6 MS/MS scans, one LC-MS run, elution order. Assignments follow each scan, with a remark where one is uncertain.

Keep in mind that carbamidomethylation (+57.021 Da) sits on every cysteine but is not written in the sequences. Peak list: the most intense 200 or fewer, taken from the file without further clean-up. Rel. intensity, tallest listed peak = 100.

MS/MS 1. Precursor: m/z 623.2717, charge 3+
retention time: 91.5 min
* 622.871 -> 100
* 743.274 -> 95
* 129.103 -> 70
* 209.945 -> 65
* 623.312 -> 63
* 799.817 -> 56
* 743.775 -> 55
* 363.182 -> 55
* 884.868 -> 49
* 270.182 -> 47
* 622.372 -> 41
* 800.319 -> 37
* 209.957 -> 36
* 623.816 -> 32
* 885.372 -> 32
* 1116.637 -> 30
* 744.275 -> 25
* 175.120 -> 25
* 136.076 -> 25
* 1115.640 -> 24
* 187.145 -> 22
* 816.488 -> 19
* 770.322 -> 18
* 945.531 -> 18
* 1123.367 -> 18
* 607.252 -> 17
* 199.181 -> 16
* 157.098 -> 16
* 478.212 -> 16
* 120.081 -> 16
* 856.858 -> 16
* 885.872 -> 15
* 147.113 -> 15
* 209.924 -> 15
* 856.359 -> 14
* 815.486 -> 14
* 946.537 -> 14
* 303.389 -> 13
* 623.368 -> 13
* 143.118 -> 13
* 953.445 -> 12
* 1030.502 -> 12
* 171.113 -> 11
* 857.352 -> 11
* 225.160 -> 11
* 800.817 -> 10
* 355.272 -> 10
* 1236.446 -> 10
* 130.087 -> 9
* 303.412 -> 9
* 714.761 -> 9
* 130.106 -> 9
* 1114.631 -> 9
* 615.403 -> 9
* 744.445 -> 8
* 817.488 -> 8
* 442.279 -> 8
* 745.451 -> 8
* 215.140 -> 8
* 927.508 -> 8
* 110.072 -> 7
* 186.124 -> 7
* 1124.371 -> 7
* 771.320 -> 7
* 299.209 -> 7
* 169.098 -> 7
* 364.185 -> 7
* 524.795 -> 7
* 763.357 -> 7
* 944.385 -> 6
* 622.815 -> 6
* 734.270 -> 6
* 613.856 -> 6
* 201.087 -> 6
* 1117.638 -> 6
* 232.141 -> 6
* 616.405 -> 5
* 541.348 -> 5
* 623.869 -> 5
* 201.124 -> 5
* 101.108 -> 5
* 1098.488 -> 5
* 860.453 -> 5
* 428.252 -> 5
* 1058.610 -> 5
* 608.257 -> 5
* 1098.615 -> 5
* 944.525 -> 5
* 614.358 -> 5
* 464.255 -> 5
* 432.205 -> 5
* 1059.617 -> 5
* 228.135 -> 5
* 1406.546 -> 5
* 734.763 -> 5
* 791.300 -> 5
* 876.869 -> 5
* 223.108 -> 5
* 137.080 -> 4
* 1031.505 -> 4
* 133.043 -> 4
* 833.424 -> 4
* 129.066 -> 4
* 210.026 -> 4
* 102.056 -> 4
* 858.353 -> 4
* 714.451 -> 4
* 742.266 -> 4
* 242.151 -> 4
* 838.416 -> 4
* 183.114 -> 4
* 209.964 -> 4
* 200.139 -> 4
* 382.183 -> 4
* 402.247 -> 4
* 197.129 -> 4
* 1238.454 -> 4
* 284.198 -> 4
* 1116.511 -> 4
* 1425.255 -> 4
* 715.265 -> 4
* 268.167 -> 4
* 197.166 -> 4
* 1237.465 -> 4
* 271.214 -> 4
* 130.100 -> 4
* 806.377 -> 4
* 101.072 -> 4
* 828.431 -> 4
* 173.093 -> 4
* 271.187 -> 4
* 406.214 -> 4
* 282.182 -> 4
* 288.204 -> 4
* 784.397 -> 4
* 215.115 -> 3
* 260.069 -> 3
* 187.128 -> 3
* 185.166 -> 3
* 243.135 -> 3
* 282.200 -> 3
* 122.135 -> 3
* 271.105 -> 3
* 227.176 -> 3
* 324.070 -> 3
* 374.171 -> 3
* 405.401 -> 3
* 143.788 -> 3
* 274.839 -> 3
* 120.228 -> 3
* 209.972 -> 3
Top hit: none found

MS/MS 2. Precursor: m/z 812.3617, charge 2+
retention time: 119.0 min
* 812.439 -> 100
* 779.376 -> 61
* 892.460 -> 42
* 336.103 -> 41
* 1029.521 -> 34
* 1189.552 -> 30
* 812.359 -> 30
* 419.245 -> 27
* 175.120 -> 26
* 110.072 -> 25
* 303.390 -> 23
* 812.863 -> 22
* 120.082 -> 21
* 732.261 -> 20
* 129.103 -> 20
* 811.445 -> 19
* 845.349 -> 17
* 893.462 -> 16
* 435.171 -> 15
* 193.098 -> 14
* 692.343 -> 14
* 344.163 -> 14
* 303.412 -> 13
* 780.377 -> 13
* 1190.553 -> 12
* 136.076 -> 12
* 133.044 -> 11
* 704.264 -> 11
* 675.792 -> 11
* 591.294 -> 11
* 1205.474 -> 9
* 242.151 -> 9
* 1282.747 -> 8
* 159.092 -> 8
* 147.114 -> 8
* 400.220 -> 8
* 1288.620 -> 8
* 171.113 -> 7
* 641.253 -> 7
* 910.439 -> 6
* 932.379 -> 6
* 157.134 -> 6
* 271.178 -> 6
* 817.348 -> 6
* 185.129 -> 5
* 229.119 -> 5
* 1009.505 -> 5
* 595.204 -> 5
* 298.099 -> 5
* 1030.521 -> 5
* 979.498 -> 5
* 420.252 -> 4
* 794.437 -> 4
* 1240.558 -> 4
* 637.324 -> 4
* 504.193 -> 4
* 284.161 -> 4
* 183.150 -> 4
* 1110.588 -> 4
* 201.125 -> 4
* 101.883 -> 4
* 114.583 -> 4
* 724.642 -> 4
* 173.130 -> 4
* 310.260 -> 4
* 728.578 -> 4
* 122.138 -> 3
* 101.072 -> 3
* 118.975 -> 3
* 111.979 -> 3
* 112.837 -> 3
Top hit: [Formyl]-FCVCHLSTGDMLR
Estimated probability: 0.85
Not ruled out: other 0.15
Modifications: formylation on the N-terminus | Molecular formula: C67H106N20O21S3 | Intensity explained: 60% | From protein: Adenylate kinase 2 (Ak2, Q9U915) | Protein positions: 42-54 | Taxon: Drosophila melanogaster | Order not fixed by the main ion series: F1-C2, G9-D10, M11-L12
Annotation: 175.120 y1; 419.245 y3; 591.294 y5; 692.343 y6; 779.376 y7; 892.460 y8; 1029.521 y9; 1189.552 y10; 1288.620 y11; 336.103 b2; 435.171 b3; 595.204 b4; 732.261 b5; 845.349 b6; 932.379 b7; 1205.474 b10; 271.178 y2-NH3; 704.264 a5; 817.348 a6; 812.359 parent^2+; 173.130 internal LS-CO; 201.125 internal LS; 298.099 internal CH; 110.072 imm H; 120.082 imm F; 133.044 imm C(cam); 420.252 y3 isotope; 780.377 y7 isotope; 812.863 parent^2+ isotope; 893.462 y8 isotope; 1030.521 y9 isotope; 1190.553 y10 isotope

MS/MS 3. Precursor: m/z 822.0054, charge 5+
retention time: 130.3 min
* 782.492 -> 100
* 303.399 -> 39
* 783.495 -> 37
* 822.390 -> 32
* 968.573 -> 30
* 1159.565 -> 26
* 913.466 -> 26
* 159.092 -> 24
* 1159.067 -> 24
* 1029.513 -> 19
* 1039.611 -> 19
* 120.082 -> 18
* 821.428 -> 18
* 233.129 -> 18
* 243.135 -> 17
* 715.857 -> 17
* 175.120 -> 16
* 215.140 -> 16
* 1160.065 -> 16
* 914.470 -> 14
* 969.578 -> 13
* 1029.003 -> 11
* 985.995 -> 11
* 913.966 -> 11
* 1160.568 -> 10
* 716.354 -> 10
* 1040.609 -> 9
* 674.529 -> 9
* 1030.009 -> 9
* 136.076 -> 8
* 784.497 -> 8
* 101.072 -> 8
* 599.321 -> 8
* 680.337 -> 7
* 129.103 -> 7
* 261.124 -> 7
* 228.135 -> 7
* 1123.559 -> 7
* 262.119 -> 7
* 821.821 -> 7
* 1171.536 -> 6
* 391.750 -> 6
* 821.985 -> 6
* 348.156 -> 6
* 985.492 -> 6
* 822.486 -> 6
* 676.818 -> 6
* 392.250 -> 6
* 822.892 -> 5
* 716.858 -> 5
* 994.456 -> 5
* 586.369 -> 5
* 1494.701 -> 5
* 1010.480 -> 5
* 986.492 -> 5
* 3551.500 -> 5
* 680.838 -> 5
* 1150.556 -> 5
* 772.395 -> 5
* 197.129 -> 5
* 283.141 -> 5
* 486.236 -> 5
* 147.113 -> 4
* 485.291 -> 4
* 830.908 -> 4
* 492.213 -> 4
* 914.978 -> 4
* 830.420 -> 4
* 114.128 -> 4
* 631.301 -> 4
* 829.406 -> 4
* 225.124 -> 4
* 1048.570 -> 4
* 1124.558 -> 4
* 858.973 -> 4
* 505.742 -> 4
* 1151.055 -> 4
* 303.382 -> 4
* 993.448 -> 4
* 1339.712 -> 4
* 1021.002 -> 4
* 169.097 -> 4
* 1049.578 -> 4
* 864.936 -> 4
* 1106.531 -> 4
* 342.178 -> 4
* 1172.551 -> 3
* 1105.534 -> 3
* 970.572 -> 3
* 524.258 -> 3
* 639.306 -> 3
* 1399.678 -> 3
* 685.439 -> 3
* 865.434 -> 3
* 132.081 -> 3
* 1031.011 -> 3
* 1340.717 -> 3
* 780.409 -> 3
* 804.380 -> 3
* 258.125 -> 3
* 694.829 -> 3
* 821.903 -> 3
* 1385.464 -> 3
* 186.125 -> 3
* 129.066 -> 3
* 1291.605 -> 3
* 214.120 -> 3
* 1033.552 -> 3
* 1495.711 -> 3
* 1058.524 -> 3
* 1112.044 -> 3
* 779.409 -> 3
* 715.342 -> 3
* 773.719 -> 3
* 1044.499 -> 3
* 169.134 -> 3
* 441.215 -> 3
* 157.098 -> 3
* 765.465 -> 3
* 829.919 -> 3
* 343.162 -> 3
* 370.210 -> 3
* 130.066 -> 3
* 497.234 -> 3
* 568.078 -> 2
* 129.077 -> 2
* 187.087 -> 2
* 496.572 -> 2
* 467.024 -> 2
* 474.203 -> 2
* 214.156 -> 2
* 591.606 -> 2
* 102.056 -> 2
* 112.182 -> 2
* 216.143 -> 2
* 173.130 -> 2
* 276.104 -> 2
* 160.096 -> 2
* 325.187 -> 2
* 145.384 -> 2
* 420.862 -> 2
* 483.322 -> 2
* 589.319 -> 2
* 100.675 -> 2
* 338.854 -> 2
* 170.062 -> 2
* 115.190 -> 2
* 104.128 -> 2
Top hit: ELFNLDDEKWGVNVQPYSGSPANLAVYTGVCRPHDR via the M+2 peak
Estimated probability: 0.85
Not ruled out: other 0.15
Modifications: only the fixed ones | Molecular formula: C181H271N51O57S | Intensity explained: 40% | From protein: Serine hydroxymethyltransferase (Shmt, Q9W457) | Protein positions: 157-192 | Taxon: Drosophila melanogaster | Order not fixed by the main ion series: E1-L2, F3-V14, P16-Y17, G19-S20, V26-R32, P33-D35
Annotation: 175.120 y1; 524.258 y4; 680.337 y11^2+; 715.857 y12^2+; 772.395 y13^2+; 829.406 y14^2+; 864.936 y15^2+; 913.466 y16^2+; 985.492 y18^2+; 1029.003 y19^2+; 1159.067 y21^2+; 243.135 b2; 830.420 b14^2+; 1150.556 y21-NH3^2+; 225.124 b2-H2O; 486.236 b4-H2O; 599.321 b5-H2O; 715.342 b6-NH3; 102.056 a1; 215.140 a2; 283.141 internal PAN; 325.187 internal VQP; 342.178 internal NVQ; 343.162 internal NLD; 348.156 internal PYS; 370.210 internal GVNV; 492.213 internal PYSGS; 101.072 imm Q; 120.082 imm F; 136.076 imm Y; 159.092 imm W; 160.096 imm W isotope; 216.143 a2 isotope; 680.838 y11^2+ isotope; 716.354 y12^2+ isotope; 716.858 y12^2+ 2nd isotope; 865.434 y15^2+ isotope; 913.966 y16^2+ isotope; 914.470 y16^2+ 2nd isotope; 914.978 y16^2+ 3rd isotope; 985.995 y18^2+ isotope; 986.492 y18^2+ 2nd isotope; 1029.513 y19^2+ isotope; 1030.009 y19^2+ 2nd isotope; 1151.055 y21-NH3^2+ isotope; 1159.565 y21^2+ isotope; 1160.065 y21^2+ 2nd isotope; 1160.568 y21^2+ 3rd isotope

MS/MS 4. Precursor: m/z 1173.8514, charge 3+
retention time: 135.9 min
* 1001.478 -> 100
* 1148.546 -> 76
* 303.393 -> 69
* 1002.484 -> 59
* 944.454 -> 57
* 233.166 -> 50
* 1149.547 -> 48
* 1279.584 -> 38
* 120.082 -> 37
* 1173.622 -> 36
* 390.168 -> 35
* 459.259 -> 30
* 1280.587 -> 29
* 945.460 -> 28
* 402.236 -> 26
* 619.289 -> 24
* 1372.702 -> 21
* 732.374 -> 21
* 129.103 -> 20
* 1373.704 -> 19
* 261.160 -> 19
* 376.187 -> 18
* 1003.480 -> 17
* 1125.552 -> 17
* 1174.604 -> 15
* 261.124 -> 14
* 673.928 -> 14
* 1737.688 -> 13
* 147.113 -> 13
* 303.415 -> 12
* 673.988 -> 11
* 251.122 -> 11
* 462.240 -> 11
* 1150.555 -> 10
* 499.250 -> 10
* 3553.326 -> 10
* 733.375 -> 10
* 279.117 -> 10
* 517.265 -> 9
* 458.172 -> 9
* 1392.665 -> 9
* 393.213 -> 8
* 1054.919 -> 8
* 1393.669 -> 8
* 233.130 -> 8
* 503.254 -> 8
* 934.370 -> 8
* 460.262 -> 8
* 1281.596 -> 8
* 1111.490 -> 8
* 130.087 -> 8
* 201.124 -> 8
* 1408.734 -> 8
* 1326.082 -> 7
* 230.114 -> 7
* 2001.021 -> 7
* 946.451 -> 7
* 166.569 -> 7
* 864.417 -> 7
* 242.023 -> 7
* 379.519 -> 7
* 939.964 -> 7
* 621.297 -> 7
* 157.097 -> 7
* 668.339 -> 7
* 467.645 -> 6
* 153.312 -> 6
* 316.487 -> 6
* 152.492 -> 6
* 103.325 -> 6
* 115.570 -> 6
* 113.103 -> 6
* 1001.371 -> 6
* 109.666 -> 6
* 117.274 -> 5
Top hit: LFDCSLDQTDMHGESPYEIMFGPDICGPGTK via the M+2 peak
Estimated probability: 0.85
Not ruled out: LFDCSLDQ[Deamidated]TDMHGESPYEIMFGPDICGPGTK via the M+1 peak 0.05
The 1 Da shift has two readings: isotope or deamidation.
Modifications: only the fixed ones | Molecular formula: C151H225N37O52S4 | Intensity explained: 66% | From protein: Calreticulin (Calr, P29413) | Protein positions: 112-142 | Taxon: Drosophila melanogaster | Order not fixed by the main ion series: L1-F2, C4-E18, P23-D24, P28-T30
Annotation, assuming the first: 147.113 y1; 402.236 y4; 459.259 y5; 619.289 y6; 732.374 y7; 944.454 y9; 1001.478 y10; 1148.546 y11; 1279.584 y12; 1392.665 y13; 261.160 b2; 376.187 b3; 129.103 y1-H2O; 130.087 y1-NH3; 1054.919 b18-NH3^2+; 233.166 a2; 201.124 internal SL; 230.114 internal QT; 233.130 internal PY-CO; 251.122 internal MF-CO; 261.124 internal PY; 279.117 internal MF; 390.168 internal PYE; 503.254 internal PYEI; 120.082 imm F; 460.262 y5 isotope; 733.375 y7 isotope; 945.460 y9 isotope; 1002.484 y10 isotope; 1003.480 y10 2nd isotope; 1149.547 y11 isotope; 1150.555 y11 2nd isotope; 1280.587 y12 isotope; 1281.596 y12 2nd isotope; 1393.669 y13 isotope

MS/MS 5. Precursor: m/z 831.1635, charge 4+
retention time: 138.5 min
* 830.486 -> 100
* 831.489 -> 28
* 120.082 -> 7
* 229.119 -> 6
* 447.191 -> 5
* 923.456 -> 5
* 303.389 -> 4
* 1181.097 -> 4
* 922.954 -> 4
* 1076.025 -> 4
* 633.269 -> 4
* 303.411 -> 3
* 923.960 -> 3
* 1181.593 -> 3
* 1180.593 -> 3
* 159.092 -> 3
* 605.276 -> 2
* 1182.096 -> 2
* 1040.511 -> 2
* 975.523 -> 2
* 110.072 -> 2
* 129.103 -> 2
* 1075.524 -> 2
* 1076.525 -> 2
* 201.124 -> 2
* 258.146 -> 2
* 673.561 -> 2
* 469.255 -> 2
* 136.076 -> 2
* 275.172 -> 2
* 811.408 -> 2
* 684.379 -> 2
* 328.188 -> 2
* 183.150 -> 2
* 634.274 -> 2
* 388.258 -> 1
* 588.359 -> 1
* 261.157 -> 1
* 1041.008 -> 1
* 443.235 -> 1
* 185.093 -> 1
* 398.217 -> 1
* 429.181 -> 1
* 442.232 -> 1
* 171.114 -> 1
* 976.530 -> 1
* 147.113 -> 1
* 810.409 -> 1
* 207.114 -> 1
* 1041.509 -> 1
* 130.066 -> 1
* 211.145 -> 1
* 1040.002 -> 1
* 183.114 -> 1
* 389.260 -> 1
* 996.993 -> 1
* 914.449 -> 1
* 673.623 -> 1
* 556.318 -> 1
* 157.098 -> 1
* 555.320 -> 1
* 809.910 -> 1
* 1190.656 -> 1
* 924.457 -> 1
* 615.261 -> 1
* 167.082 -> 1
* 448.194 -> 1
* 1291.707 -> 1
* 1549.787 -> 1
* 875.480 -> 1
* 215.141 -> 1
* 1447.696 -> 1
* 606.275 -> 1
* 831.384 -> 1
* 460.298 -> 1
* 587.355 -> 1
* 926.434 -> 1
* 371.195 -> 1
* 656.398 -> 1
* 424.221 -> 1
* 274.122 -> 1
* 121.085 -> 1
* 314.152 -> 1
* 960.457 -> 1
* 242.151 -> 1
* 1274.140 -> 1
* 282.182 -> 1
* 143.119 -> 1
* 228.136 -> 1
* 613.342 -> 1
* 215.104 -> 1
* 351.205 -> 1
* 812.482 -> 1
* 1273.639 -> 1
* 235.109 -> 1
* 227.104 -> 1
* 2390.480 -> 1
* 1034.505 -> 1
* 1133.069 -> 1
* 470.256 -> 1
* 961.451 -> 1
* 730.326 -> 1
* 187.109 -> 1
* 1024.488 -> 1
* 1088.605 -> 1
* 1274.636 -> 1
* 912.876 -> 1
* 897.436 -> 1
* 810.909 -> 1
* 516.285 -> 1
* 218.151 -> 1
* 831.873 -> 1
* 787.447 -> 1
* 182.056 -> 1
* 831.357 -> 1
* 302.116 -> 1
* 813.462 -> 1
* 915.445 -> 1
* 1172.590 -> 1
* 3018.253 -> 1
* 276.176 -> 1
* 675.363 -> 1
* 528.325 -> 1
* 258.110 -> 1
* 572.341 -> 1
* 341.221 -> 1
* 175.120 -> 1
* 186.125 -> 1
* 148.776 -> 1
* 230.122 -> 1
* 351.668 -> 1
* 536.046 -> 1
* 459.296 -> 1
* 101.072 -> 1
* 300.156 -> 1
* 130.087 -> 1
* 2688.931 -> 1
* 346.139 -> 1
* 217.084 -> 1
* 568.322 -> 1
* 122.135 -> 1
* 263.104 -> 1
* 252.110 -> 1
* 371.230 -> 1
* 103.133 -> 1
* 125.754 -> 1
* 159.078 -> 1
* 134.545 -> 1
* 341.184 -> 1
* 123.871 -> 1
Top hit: LDVPSFDWPIASFPEYRYPLDENVAHNK via the M+2 peak
Estimated probability: 0.99
Not ruled out: none close
Modifications: none | Molecular formula: C155H219N37O45 | Intensity explained: 31% | Order not fixed by the main ion series: L1-D2, P4-D7, P9-I10, S12-F13, P14-E15, Y16-L20, E22-N23
Annotation: 147.113 y1; 261.157 y2; 398.217 y3; 469.255 y4; 568.322 y5; 811.408 y7; 926.434 y8; 809.910 y13^2+; 922.954 y15^2+; 1040.002 y17^2+; 1075.524 y18^2+; 1180.593 y20^2+; 1273.639 y21^2+; 229.119 b2; 328.188 b3; 960.457 b8; 129.103 y1-H2O; 130.087 y1-NH3; 914.449 y15-NH3^2+; 201.124 a2; 282.182 internal PIA; 447.191 internal PSFD; 516.285 internal PIASF; 613.342 internal PIASFP; 633.269 internal PSFDW; 730.326 internal PSFDWP; 110.072 imm H; 120.082 imm F; 136.076 imm Y; 159.092 imm W; 121.085 imm F isotope; 230.122 b2 isotope; 448.194 internal PSFD isotope; 470.256 y4 isotope; 634.274 internal PSFDW isotope; 810.409 y13^2+ isotope; 810.909 y13^2+ 2nd isotope; 923.456 y15^2+ isotope; 923.960 y15^2+ 2nd isotope; 924.457 y15^2+ 3rd isotope; 1040.511 y17^2+ isotope; 1041.008 y17^2+ 2nd isotope; 1041.509 y17^2+ 3rd isotope; 1076.025 y18^2+ isotope; 1076.525 y18^2+ 2nd isotope; 1181.097 y20^2+ isotope; 1181.593 y20^2+ 2nd isotope; 1182.096 y20^2+ 3rd isotope; 1274.140 y21^2+ isotope; 1274.636 y21^2+ 2nd isotope

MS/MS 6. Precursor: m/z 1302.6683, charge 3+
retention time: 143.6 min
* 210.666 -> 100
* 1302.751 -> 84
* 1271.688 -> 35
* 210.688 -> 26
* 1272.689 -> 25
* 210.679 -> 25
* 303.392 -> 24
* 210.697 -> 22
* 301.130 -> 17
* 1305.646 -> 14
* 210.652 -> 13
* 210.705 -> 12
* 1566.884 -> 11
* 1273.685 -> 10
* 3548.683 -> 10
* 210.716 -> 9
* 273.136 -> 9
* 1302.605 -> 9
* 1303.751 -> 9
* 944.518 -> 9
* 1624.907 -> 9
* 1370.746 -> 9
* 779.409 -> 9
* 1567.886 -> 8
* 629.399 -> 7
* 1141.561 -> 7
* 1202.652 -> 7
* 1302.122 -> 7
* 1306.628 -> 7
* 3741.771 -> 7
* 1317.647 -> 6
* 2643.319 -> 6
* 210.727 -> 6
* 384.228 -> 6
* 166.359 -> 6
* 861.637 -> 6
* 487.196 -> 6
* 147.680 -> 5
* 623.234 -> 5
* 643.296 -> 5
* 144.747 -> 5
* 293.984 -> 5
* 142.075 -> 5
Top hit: HYADLSARPFFPGLVN[Deamidated]YMNSGPVVPMVWEGLNVVK via the M+1 peak
Estimated probability: 0.45
Not ruled out: HYADLSARPFFPGLVNYMN[Deamidated]SGPVVPMVWEGLNVVK via the M+1 peak 0.35; HYADLSARPFFPGLVNYMNSGPVVPMVWEGLNVVK via the M+2 peak 0.05
The 1 Da shift has two readings: isotope or deamidation.
From protein: Nucleoside diphosphate kinase (awd, P08879) | Protein positions: 52-86 | Taxon: Drosophila melanogaster
Annotation, assuming the first: 629.399 y6; 944.518 y8; 1271.688 y11; 1370.746 y12; 1566.884 y14; 301.130 b2; 487.196 b4; 1305.646 b11; 1141.561 b20^2+; 1317.647 b24^2+; 273.136 a2; 384.228 internal GLNV; 643.296 internal PMVWE; 1272.689 y11 isotope; 1273.685 y11 2nd isotope; 1567.886 y14 isotope

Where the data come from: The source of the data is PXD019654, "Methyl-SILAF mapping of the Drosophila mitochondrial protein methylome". The sample was taken from Drosophila melanogaster. Protein digestion was performed with trypsin. The method of fragmentation was HCD.